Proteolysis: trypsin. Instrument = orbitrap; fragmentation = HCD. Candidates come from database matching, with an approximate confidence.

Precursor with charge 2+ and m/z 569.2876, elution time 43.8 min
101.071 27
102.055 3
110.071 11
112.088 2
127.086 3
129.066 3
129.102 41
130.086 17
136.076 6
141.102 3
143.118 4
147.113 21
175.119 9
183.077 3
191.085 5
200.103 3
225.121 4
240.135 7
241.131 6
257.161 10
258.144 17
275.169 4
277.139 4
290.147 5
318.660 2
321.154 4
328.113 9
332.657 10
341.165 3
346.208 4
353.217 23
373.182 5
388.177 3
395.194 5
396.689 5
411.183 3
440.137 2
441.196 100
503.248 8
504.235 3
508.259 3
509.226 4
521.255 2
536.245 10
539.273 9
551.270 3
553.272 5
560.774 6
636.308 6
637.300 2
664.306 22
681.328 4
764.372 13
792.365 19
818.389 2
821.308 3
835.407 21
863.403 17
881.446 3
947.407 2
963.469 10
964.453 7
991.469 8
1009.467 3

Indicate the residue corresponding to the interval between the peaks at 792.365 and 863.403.
Here the gap is 71.038, a match for alanine (A) with its residue mass of 71.037.

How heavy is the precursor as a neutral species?
That works out to 1136.561 Da: (m/z − 1.00728) × 2.

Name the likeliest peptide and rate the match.
1) TRDYQQAQK, probability 98%

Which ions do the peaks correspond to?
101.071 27 immonium Q
102.055 3 ?
110.071 11 ?
112.088 2 immonium R-NH3
127.086 3 ?
129.066 3 ?
129.102 41 y1-H2O
130.086 17 y1-NH3
136.076 6 immonium Y
141.102 3 ?
143.118 4 ?
147.113 21 y1
175.119 9 ?
183.077 3 ?
191.085 5 ?
200.103 3 ?
225.121 4 ?
240.135 7 ?
241.131 6 b2-NH3
257.161 10 y2-H2O
258.144 17 y2-NH3
275.169 4 y2
277.139 4 ?
290.147 5 ?
318.660 2 ?
321.154 4 ?
328.113 9 ?
332.657 10 b5^2+
341.165 3 ?
346.208 4 y3
353.217 23 ?
373.182 5 b3
388.177 3 b6-NH3^2+
395.194 5 ?
396.689 5 b6^2+
411.183 3 ?
440.137 2 ?
441.196 100 ?
503.248 8 ?
504.235 3 ?
508.259 3 ?
509.226 4 ?
521.255 2 ?
536.245 10 b4
539.273 9 ?
551.270 3 ?
553.272 5 ?
560.774 6 precursor-NH3^2+
636.308 6 a5
637.300 2 ?
664.306 22 b5
681.328 4 ?
764.372 13 a6
792.365 19 b6
818.389 2 ?
821.308 3 ?
835.407 21 a7
863.403 17 b7
881.446 3 ?
947.407 2 ?
963.469 10 a8
964.453 7 ?
991.469 8 b8
1009.467 3 ?

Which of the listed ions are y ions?
y1, y2 and y3.

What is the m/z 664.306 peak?
Peak at m/z 664.306, assigned b5: the first 5 residues (TRDYQ), charge 1+.

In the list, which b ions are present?
b3, b4, b5, b6, b7 and b8.

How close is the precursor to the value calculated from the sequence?
Calculated m/z: 569.2860; error: +2.8 ppm.